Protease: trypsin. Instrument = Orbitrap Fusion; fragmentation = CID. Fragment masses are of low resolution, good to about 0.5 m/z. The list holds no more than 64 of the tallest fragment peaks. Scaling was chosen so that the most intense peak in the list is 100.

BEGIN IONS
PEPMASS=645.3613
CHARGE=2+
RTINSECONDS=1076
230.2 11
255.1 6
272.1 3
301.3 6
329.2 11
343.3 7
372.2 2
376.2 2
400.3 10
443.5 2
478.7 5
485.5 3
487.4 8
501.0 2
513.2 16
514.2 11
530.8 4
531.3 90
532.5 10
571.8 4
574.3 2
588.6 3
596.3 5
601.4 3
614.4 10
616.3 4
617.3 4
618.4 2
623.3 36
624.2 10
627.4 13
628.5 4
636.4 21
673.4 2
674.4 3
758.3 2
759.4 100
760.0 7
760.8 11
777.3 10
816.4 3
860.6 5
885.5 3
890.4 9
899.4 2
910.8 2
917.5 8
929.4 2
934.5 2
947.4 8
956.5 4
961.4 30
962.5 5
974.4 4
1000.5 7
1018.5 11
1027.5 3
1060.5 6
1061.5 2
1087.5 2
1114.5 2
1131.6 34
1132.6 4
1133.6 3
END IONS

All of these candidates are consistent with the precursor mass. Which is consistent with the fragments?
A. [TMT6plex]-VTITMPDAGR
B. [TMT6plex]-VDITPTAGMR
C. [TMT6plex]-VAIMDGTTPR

Choose C, [TMT6plex]-VAIMDGTTPR. Per candidate, the matched b and y ions number 3 for A, 2 for B and 12 for C.

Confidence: secure, 99%
Labelled peaks:
y2-NH3	255.1
y2	272.1
a1	301.3
b1	329.2
a2	372.2
b2	400.3
b3 or y5-H2O	513.2
y5	531.3
a4	616.3
b4-NH3	627.4
b4-NH3 13C	628.5
precursor-H2O 2+	636.4
b5	759.4
y7	777.3
b6	816.4
y8	890.4
b7-H2O	899.4
b7	917.5
y9	961.4
y9 13C	962.5
b8-H2O	1000.5
b8	1018.5